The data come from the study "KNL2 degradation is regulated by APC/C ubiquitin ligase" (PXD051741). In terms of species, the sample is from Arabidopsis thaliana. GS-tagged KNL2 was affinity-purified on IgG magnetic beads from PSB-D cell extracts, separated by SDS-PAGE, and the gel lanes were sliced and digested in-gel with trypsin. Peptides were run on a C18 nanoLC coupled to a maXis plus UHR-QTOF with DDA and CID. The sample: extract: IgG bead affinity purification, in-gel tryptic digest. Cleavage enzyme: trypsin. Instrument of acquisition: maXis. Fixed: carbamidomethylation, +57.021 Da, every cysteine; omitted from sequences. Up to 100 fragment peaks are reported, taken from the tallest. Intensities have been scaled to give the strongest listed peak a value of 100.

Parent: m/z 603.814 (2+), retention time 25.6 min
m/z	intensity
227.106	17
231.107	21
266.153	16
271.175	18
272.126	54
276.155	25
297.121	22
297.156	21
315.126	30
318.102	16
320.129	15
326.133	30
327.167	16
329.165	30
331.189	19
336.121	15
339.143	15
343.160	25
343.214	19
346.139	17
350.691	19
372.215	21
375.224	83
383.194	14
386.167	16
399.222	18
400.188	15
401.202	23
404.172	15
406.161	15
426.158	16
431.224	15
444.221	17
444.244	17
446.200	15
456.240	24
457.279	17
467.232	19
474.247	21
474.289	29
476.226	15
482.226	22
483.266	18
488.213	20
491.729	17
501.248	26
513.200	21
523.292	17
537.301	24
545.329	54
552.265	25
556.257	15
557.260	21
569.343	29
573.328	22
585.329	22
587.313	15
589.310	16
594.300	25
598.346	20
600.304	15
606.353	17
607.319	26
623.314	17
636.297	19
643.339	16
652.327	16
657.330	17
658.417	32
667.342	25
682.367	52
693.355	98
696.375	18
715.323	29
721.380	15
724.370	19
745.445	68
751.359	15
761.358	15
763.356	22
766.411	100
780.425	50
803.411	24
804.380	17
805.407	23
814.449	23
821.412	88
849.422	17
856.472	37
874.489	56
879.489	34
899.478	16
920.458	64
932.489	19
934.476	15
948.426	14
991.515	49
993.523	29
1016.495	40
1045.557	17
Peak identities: y2 = 276.155, y3 = 375.224, y4 = 474.289, y5 = 545.329, y6 = 658.417, y7 = 745.445, y8 = 874.489, y8-H2O = 856.472, b4-H2O = 315.126, b8-H2O = 715.323
Ranking:
* GSSTESIAVVEK	0.99
Theoretical neutral mass: 1205.6139 Da; Intensity explained: 17%; Bonds covered: 7 of 11; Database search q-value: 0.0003; Precursor neutral mass: 1205.613 Da